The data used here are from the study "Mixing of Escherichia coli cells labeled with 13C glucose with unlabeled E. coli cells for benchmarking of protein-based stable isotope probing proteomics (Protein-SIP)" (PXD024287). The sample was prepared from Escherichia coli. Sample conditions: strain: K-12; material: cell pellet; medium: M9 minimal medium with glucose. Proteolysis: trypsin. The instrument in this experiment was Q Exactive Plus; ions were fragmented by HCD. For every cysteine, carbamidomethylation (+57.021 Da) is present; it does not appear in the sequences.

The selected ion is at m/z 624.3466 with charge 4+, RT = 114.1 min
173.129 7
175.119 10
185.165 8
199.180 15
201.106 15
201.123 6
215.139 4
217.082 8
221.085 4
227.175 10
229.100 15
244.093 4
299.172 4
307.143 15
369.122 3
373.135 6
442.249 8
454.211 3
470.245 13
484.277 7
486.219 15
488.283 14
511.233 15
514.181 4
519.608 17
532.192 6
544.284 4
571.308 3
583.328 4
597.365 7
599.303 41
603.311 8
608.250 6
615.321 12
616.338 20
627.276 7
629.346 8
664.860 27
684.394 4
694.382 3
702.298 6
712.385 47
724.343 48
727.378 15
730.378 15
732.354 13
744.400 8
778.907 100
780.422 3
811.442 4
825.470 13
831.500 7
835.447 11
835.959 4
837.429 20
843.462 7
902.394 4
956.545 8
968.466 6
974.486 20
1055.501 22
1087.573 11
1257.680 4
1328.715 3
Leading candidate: IIDGAELLIPMAGLINKEDELAR
Probability correct: 0.99
Theoretical neutral mass: 2493.3513 Da
Precursor mass error: +2.4 ppm
Explained intensity: 58%
Cleavages seen: 14 of 22
Taxon: Escherichia coli
Precursor neutral mass: 2493.357 Da
Residues the ladder does not order: D3-E6, G13-L14, N16-K17, E20-A22
Fragment matches: y1 = 175.119, a2 = 199.180, internal-PM-28 = 201.106, b2 = 227.175, internal-PM = 229.100, internal-DGA = 244.093, internal-DGAE = 373.135, internal-PMAGL = 470.245, y4 = 488.283, y14^3+ = 519.608, y9^2+ = 544.284, a6 = 571.308, internal-PMAGLI = 583.328, b6 = 599.303, y5 = 603.311, y11^2+ = 629.346, y12^2+ = 664.860, a7 = 684.394, b7-18 = 694.382, b7 = 712.385, y13^2+ = 730.378, y6 = 732.354, y14^2+ = 778.907, b8 = 825.470, y15^2+ = 835.447, y8 = 974.486, y9 = 1087.573, y11 = 1257.680, y12 = 1328.715